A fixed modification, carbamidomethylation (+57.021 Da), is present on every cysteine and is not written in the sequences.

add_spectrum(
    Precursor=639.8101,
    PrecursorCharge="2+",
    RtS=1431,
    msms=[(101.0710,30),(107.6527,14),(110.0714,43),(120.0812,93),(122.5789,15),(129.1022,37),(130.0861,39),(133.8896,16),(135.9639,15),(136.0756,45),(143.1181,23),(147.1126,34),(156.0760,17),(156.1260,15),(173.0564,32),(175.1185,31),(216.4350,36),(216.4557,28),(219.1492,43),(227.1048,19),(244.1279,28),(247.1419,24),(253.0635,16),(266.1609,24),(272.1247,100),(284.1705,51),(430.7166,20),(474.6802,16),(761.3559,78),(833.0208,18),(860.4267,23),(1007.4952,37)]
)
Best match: DGVFVFNSEHK
Reliability: very high, 99%
Chemical formula: C58H83N15O18
Calculated monoisotopic mass: 1277.6041 Da
Mass error: +1.2 ppm
Taxon: Anncaliia algerae
Precursor neutral mass: 1277.606 Da
Residues whose order the peaks leave open: D1-G2, F6-E9
Peak assignments:
110.0714 imm H
120.0812 imm F
129.1022 y(1)-H2O+
130.0861 y(1)-NH3+
147.1126 y(1)+
173.0564 b(2)+
219.1492 internal VF-CO
244.1279 a(3)+
247.1419 internal VF
266.1609 y(2)-H2O+
272.1247 b(3)+
284.1705 y(2)+
430.7166 y(7)++
761.3559 y(6)+
860.4267 y(7)+
1007.4952 y(8)+

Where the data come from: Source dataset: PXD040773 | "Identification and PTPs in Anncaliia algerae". The sample comes from Anncaliia algerae. Sample conditions: material: purified polar tubes from germinated spores; extract: total extract: 2.5% SDS with 100 mM DTT. Digestion of the proteins employed trypsin. Measured on Q Exactive HF (HCD).